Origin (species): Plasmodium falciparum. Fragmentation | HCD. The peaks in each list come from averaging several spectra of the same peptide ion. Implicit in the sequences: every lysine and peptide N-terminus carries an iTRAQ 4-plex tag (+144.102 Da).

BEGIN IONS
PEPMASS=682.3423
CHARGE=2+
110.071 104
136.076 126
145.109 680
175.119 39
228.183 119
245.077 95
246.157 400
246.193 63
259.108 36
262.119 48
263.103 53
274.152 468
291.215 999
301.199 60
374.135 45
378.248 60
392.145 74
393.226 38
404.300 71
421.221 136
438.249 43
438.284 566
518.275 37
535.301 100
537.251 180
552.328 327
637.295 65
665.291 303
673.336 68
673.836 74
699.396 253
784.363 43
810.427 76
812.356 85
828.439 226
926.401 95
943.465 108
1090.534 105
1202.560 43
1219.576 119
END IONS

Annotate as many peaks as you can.
  291.215 y1 +K
  438.284 y2 +F
  552.328 y3 +N
  699.396 y4 +F
  828.439 y5 +E
  943.465 y6 +D
  1090.534 y7 +F
  274.152 b1 +E
  421.221 b2 +F
  665.291 b4 +DE
  812.356 b5 +F
  926.401 b6 +N
  535.301 y3-NH3
  810.427 y5-H2O
  246.157 a1
  393.226 a2
  637.295 a4
  784.363 a5
  673.336 p-H2O^2+
  673.836 p-NH3^2+
  245.077 DE internal
  262.119 FN internal
  263.103 FD internal
  374.135 FDE-H2O internal
  392.145 FDE internal
  145.109 tag ion

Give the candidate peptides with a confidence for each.
* EFDEFNFK: 99%

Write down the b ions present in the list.
b1, b2, b4, b5 and b6.